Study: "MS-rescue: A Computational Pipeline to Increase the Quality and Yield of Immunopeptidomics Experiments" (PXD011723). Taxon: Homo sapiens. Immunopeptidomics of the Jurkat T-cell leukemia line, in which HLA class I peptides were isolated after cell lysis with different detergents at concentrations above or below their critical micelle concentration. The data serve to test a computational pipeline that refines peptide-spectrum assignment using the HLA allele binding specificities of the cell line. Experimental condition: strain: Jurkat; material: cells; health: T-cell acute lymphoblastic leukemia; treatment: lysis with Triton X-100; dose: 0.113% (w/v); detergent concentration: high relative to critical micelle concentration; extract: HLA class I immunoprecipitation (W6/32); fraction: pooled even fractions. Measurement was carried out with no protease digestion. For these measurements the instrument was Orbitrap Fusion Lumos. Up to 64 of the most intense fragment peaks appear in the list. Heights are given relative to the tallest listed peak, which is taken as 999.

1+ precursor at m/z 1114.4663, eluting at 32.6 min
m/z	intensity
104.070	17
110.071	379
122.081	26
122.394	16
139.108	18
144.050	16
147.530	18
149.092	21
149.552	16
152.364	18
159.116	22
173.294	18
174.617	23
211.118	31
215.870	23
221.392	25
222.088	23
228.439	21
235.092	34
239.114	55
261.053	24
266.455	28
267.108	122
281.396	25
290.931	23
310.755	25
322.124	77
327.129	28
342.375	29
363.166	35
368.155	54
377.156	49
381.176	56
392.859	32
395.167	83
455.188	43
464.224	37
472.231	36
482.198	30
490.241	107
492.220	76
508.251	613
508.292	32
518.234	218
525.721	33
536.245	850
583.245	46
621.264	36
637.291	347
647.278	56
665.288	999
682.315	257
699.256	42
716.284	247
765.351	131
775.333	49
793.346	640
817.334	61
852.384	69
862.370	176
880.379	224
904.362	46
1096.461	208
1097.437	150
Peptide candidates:
1. (-17.03)-QVSTHEQSES [confident]
Mods: cyclisation to pyroglutamate on the N-terminus
Elemental formula: C44H67N13O21
Calculated mass: 1113.4574 Da
Precursor error: +1.4 ppm
Matched intensity: 83%
Backbone bonds with an ion: 7 of 9
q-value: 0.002
From protein: Filaggrin (FLG, P20930)
Organism: Homo sapiens
Stretches of unproven order: Q1-V2, E9-S10
Annotated peaks:
ion	m/z
immonium H	110.071
int. TH-28	211.118
y2	235.092
int. TH	239.114
int. HE	267.108
y3	322.124
int. THE	368.155
int. HEQ-18	377.156
int. HEQ	395.167
int. STHE	455.188
int. HEQS	482.198
a5	508.251
b5-18	518.234
b5	536.245
a6	637.291
b6-18	647.278
b6	665.288
y6-17	699.256
y6	716.284
a7	765.351
b7-18	775.333
b7	793.346
y7	817.334
a8	852.384
b8-18	862.370
b8	880.379
y8	904.362
precursor-18	1096.461
precursor-17	1097.437